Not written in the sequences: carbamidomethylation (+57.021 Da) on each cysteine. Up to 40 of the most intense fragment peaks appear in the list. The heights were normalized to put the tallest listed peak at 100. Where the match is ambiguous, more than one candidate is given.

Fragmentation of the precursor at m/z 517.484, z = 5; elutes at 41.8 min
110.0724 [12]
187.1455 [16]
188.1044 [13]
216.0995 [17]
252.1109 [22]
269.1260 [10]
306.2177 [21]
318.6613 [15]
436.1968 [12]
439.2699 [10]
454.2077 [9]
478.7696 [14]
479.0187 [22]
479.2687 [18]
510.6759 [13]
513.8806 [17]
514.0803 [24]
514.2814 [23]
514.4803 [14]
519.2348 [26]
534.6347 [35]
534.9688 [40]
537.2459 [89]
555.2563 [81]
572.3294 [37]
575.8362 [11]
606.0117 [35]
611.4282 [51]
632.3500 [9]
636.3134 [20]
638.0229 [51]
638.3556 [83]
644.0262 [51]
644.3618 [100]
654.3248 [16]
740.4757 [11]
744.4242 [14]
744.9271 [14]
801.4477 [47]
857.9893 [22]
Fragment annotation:
611.4282: y5
306.2177: y5++
740.4757: y6 +E
439.2699: y7++ +H
575.8362: y10++ +SSV
644.3618: y11++ +H
744.4242: y13++ +SI
801.4477: y14++ +N
534.6347: y14+++
857.9893: y15++ +I
572.3294: y15+++
606.0117: y16+++ +T
644.0262: y17+++ +N
252.1109: b2 +NH
454.2077: b4 +TT
555.2563: b5 +T
654.3248: b6 +V
436.1968: b4-H2O
537.2459: b5-H2O
269.1260: b5-H2O++
636.3134: b6-H2O
318.6613: b6-H2O++
513.8806: precursor-H2O^5
514.0803: precursor-NH3^5
188.1044: NT-CO internal
216.0995: NT internal
110.0724: immonium H
514.2814: precursor-NH3^5 iso1
514.4803: precursor-NH3^5 iso2
534.9688: y14+++ iso1
744.9271: y13++ iso1
Possible identities:
1) NHTTTVNTINSIHSSVHEPLLIR (confidence 99%)
Molecular formula: C111H183N35O36 | Share of listed intensity explained: 78% | Bond coverage: 13 of 22 | Organism: Homo sapiens | Observed mass: 2582.384 Da | Order taken from the database: N1-H2, S11-I12, S14-V16, P19-R23

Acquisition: Sample organism: Homo sapiens. Method used for fragmentation: HCD.